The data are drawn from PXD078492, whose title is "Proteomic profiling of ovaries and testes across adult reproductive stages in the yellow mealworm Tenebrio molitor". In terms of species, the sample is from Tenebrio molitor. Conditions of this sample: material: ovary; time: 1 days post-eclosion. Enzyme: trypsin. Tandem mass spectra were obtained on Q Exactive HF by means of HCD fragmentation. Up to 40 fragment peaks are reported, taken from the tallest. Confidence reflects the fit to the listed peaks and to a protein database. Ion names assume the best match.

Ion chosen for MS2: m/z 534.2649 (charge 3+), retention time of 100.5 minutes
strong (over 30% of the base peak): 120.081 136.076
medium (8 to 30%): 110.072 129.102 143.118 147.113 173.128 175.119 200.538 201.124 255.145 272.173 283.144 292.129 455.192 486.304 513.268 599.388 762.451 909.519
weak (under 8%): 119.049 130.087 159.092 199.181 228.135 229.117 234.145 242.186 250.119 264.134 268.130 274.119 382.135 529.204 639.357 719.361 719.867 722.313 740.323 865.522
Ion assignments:
imm. H: 110.072
imm. F: 120.081
imm. Y: 136.076
y1: 175.119
y2-NH3: 255.145
y2: 272.173
a2: 283.144
internal EDH: 382.135
y4: 486.304
internal FEDH: 529.204
y5: 599.388
y11++: 719.361
y11++ M+1: 719.867
y6: 762.451
y7: 909.519
Sequence: YFEDHFYITLPR 0.99
Formula: C78H105N17O20
Calculated mass: 1599.7722 Da
Mass error: +0.4 ppm
Cleavages seen: 7 of 11
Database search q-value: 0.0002
Protein: Uncharacterized protein (GEV33_013106, A0A8J6H8I6)
Position in protein: 63-74
Species: Tenebrio molitor
Precursor neutral mass: 1599.773 Da
Order taken from the database: F2-H5, T9-L10